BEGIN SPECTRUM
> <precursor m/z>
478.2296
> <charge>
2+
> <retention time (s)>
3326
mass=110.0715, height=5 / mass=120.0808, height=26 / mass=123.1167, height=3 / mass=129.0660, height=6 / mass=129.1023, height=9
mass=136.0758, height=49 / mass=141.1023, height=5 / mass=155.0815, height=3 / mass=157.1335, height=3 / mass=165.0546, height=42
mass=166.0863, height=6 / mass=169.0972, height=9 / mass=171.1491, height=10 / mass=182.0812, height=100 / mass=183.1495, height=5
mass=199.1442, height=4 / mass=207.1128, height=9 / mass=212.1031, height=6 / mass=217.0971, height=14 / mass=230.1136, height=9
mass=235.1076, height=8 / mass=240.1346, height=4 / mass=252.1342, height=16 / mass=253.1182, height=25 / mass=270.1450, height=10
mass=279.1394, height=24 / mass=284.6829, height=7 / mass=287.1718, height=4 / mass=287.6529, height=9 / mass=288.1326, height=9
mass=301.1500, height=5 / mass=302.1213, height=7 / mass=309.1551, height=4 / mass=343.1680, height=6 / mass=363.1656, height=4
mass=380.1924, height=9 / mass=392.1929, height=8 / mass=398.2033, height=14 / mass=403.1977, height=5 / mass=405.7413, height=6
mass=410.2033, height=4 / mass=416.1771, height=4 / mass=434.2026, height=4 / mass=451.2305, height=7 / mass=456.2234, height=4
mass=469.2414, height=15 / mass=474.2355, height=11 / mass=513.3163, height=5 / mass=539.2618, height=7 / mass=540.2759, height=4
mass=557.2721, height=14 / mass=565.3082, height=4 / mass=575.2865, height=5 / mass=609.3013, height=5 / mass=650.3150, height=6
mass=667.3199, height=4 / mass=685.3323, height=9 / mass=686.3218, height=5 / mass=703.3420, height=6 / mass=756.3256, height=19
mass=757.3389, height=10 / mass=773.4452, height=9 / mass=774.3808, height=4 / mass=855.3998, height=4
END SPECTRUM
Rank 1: FSAPATQAY (confidence 99%)
Mods: none
Calculated mass: 954.4447 Da
Precursor error: -0.1 ppm
Bonds covered: 7 of 8
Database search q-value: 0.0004
Source protein: Tensin-1 (TNS1, Q9HBL0)
Position in protein: 1151-1159
Observed mass: 954.445 Da
Matched peaks: imm(F) 120.0808, imm(Y) 136.0758, int. AP-CO 141.1023, int. AP 169.0972, y1 182.0812, a2 207.1128, int. TQ-H2O 212.1031, b2-H2O 217.0971, int. TQ 230.1136, b2 235.1076, int. APA 240.1346, int. PAT-H2O 252.1342, y2 253.1182, int. PAT 270.1450, b3-H2O 288.1326, int. ATQ 301.1500, y3-H2O 363.1656, int. PATQ 398.2033, b4 403.1977, b5-H2O 456.2234, int. PATQA 469.2414, b5 474.2355, b6-H2O 557.2721, b6 575.2865, y6 650.3150, b7-H2O 685.3323, b7-NH3 686.3218, b7 703.3420, b8 774.3808

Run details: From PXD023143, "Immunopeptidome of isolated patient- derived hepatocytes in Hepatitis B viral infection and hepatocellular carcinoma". The biological source of the sample is Homo sapiens. Experimental condition: extract: HLA-I bound peptides (immunoprecipitation). No digest: the peptides were measured without adding a protease. Spectra were acquired by HCD fragmentation; the instrument was Orbitrap Fusion Lumos.